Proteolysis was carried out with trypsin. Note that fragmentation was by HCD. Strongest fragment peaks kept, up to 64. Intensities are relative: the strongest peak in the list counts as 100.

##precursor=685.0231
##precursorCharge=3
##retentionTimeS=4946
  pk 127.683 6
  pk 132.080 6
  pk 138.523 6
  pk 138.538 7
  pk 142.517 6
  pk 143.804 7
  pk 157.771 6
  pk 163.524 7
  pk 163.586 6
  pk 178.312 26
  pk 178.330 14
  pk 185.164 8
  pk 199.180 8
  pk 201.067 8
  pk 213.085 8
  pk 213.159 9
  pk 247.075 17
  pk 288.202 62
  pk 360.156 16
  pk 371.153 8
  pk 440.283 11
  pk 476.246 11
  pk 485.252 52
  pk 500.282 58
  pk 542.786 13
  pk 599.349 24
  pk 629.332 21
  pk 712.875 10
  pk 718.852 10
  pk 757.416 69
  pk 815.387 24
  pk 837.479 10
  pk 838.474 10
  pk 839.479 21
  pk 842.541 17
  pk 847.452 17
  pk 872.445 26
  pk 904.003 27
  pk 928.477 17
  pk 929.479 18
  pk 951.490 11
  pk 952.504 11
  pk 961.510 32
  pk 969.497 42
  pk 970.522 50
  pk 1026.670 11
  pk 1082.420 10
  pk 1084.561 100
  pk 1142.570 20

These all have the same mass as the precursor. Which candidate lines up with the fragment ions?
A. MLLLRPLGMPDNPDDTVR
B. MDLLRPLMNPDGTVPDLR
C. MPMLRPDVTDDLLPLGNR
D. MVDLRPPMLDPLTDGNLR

Final answer: B, MDLLRPLMNPDGTVPDLR. Matched b and y ion counts: 1 for A, 16 for B, 4 for C and 2 for D.

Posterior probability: 0.99
Peak labels: 213.085 int. PD; 247.075 b2; 288.202 y2; 360.156 b3; 371.153 int. PDGT; 476.246 y9-H2O++; 485.252 y9++; 500.282 y4; 542.786 b9++; 599.349 y5; 718.852 b13-H2O++; 757.416 y7; 839.479 b7; 847.452 y15++; 872.445 y8; 904.003 y16++; 951.490 y9-H2O; 952.504 b8-H2O; 961.510 y17++; 969.497 y9; 970.522 b8; 1084.561 b9